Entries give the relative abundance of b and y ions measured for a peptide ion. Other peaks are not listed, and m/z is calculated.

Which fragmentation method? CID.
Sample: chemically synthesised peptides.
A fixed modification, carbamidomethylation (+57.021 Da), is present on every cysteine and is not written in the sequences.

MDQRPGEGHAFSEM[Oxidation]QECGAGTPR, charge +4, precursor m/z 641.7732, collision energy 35
187.113 = 1 = y3++, 247.075 = 1 = b2, 251.143 = 1 = y5++, 266.121 = 1 = b4++, 272.172 = 9 = y2, 279.653 = 1 = y6++, 336.815 = 1 = b9+++, 343.158 = 1 = b6++, 359.669 = 6 = y7++, 360.494 = 3 = b10+++,
373.219 = 4 = y3, 375.133 = 1 = b3, 407.679 = 1 = b7++, 424.190 = 2 = y8++, 430.241 = 30 = y4, 436.190 = 1 = b8++, 438.528 = 1 = b12+++, 481.542 = 1 = b13+++, 488.219 = 2 = y9++, 501.278 = 8 = y5,
504.719 = 2 = b9++, 530.554 = 8 = b14+++, 540.238 = 9 = b10++, 558.299 = 29 = y6, 565.240 = 2 = y15+++, 573.240 = 16 = b15+++, 584.247 = 2 = y16+++, 613.772 = 13 = b11++, 616.254 = 100 = b16+++, 626.258 = 7 = y11++,
627.261 = 5 = y17+++, 628.287 = 6 = b5, 646.269 = 1 = y18+++, 657.288 = 1 = b12++, 669.774 = 33 = y12++, 678.620 = 1 = y19+++, 688.605 = 19 = b18+++, 712.284 = 45 = b19+++, 718.330 = 31 = y7, 721.810 = 8 = b13++,
730.653 = 1 = y20+++, 731.291 = 8 = b20+++, 743.308 = 1 = y13++, 773.339 = 2 = y21+++, 795.327 = 24 = b14++, 797.325 = 2 = b22+++, 811.682 = 1 = y22+++, 814.351 = 1 = b7, 847.357 = 5 = y15++, 847.373 = 5 = y8,
859.357 = 18 = b15++, 871.373 = 1 = b8, 923.878 = 24 = b16++, 940.389 = 1 = y17++, 968.899 = 1 = y18++, 975.431 = 1 = y9, 1003.893 = 5 = b17++, 1008.432 = 1 = b9, 1017.426 = 1 = y19++, 1032.404 = 5 = b18++,
1095.476 = 1 = y20++, 1096.433 = 1 = b20++, 1226.537 = 1 = b11, 1442.612 = 1 = b13

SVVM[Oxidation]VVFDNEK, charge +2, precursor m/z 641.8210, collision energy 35
187.108 = 1 = b2, 276.155 = 1 = y2, 286.176 = 1 = b3, 326.650 = 1 = y5++, 376.185 = 1 = y6++, 390.198 = 2 = y3, 433.212 = 3 = b4, 499.237 = 1 = y8++, 505.225 = 5 = y4, 532.280 = 5 = b5,
548.771 = 100 = y9++, 598.305 = 1 = y10++, 631.348 = 5 = b6, 652.294 = 10 = y5, 751.362 = 10 = y6, 778.417 = 3 = b7, 850.430 = 6 = y7, 893.444 = 2 = b8, 997.466 = 6 = y8, 1007.487 = 1 = b9,
1096.534 = 4 = y9, 1136.529 = 1 = b10, 1195.603 = 1 = y10

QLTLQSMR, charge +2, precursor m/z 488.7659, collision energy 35
175.119 = 16 = y1, 242.150 = 14 = b2, 261.129 = 5 = y4++, 306.159 = 11 = y2, 317.671 = 5 = y5++, 343.198 = 10 = b3, 368.195 = 23 = y6++, 393.191 = 100 = y3, 424.737 = 2 = y7++, 456.282 = 9 = b4,
521.250 = 80 = y4, 584.340 = 3 = b5, 634.334 = 21 = y5, 671.372 = 1 = b6, 735.382 = 41 = y6, 802.413 = 5 = b7, 848.466 = 2 = y7

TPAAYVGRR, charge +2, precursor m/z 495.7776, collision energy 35
175.119 = 26 = y1, 199.108 = 8 = b2, 244.159 = 1 = y4++, 270.145 = 14 = b3, 325.690 = 5 = y5++, 331.220 = 4 = y2, 341.182 = 10 = b4, 361.209 = 12 = y6++, 388.242 = 16 = y3, 396.727 = 28 = y7++,
408.722 = 4 = b8++, 445.254 = 58 = y8++, 487.310 = 100 = y4, 504.245 = 5 = b5, 603.314 = 6 = b6, 650.373 = 18 = y5, 660.335 = 1 = b7, 721.410 = 13 = y6, 792.448 = 8 = y7, 816.436 = 33 = b8,
889.500 = 1 = y8

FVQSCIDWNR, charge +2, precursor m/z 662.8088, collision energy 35
247.144 = 18 = b2, 289.162 = 18 = y2, 352.180 = 2 = y5++, 375.203 = 38 = b3, 432.195 = 14 = y6++, 462.235 = 25 = b4, 475.241 = 38 = y3, 539.740 = 100 = y8++, 589.275 = 13 = y9++, 590.268 = 80 = y4,
622.265 = 15 = b5, 703.352 = 43 = y5, 735.349 = 16 = b6, 850.376 = 15 = b7, 863.383 = 36 = y6, 950.415 = 87 = y7, 1036.456 = 10 = b8, 1078.474 = 34 = y8, 1150.499 = 6 = b9, 1177.542 = 2 = y9

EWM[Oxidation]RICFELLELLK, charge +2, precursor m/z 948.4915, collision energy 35
373.281 = 32 = y3, 429.271 = 7 = y7++, 463.165 = 24 = b3, 502.324 = 13 = y4, 520.228 = 5 = b7++, 582.820 = 2 = y9++, 584.749 = 14 = b8++, 615.408 = 35 = y5, 619.266 = 26 = b4, 639.362 = 4 = y10++,
641.291 = 50 = b9++, 697.833 = 72 = b10++, 717.413 = 20 = y11++, 728.492 = 33 = y6, 732.350 = 43 = b5, 762.355 = 78 = b11++, 790.931 = 22 = y12++, 857.534 = 33 = y7, 875.439 = 65 = b13++, 883.970 = 100 = y13++,
892.380 = 63 = b6, 1004.603 = 17 = y8, 1039.449 = 27 = b7, 1164.633 = 19 = y9, 1168.491 = 52 = b8, 1277.717 = 10 = y10, 1281.575 = 28 = b9, 1394.660 = 28 = b10, 1433.818 = 8 = y11, 1523.702 = 50 = b11,
1636.786 = 36 = b12, 1749.870 = 40 = b13, 1766.933 = 1 = y13

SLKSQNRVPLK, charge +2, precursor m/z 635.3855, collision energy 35
201.123 = 2 = b2, 260.197 = 6 = y2, 329.218 = 3 = b3, 357.250 = 63 = y3, 363.735 = 1 = y6++, 416.250 = 6 = b4, 456.318 = 16 = y4, 457.264 = 5 = b8++, 471.280 = 18 = y8++, 505.791 = 5 = b9++,
535.327 = 77 = y9++, 544.309 = 8 = b5, 562.333 = 56 = b10++, 591.870 = 13 = y10++, 612.419 = 21 = y5, 658.352 = 3 = b6, 726.462 = 10 = y6, 814.453 = 23 = b7, 854.521 = 19 = y7, 913.521 = 100 = b8,
941.553 = 56 = y8, 1069.648 = 11 = y9, 1123.658 = 16 = b10

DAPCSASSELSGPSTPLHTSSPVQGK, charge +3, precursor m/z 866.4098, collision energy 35
284.124 = 1 = b3, 332.193 = 1 = y3, 402.217 = 1 = y8++, 431.261 = 1 = y4, 444.155 = 3 = b4, 470.746 = 3 = y9++, 527.288 = 2 = y10++, 528.314 = 3 = y5, 531.187 = 3 = b5, 575.814 = 38 = y11++,
602.224 = 13 = b6, 615.346 = 2 = y6, 626.338 = 13 = y12++, 689.256 = 6 = b7, 702.378 = 5 = y7, 718.381 = 29 = y14++, 746.891 = 98 = y15++, 776.288 = 6 = b8, 790.407 = 57 = y16++, 803.426 = 10 = y8,
846.949 = 34 = y17++, 897.902 = 2 = b18++, 905.331 = 6 = b9, 911.471 = 27 = y18++, 940.485 = 1 = y9, 954.987 = 42 = y19++, 991.942 = 5 = b20++, 998.503 = 100 = y20++, 1018.415 = 15 = b10, 1034.021 = 36 = y21++,
1035.458 = 11 = b21++, 1053.569 = 1 = y10, 1077.537 = 46 = y22++, 1083.984 = 1 = b22++, 1105.447 = 24 = b11, 1150.621 = 4 = y11, 1157.553 = 19 = y23++, 1162.468 = 5 = b12, 1197.547 = 10 = b24++, 1206.079 = 49 = y24++,
1241.598 = 2 = y25++, 1259.521 = 13 = b13, 1346.553 = 3 = b14, 1447.601 = 5 = b15, 1579.807 = 1 = y16, 1657.737 = 1 = b17

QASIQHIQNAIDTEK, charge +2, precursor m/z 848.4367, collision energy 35
276.155 = 5 = y2, 287.135 = 4 = b3, 377.203 = 59 = y3, 400.219 = 8 = b4, 492.230 = 48 = y4, 516.272 = 5 = y9++, 528.278 = 10 = b5, 546.283 = 4 = b10++, 584.801 = 23 = y10++, 605.314 = 44 = y5,
660.339 = 19 = b12++, 665.337 = 17 = b6, 676.351 = 44 = y6, 705.373 = 22 = y12++, 710.863 = 8 = b13++, 748.889 = 83 = y13++, 775.384 = 29 = b14++, 778.421 = 35 = b7, 784.407 = 89 = y14++, 790.394 = 46 = y7,
906.479 = 21 = b8, 918.453 = 52 = y8, 1020.522 = 24 = b9, 1031.537 = 56 = y9, 1091.559 = 15 = b10, 1168.596 = 100 = y10, 1204.643 = 22 = b11, 1296.654 = 27 = y11, 1319.670 = 29 = b12, 1409.738 = 3 = y12,
1420.718 = 10 = b13, 1496.770 = 6 = y13, 1549.760 = 13 = b14, 1567.807 = 2 = y14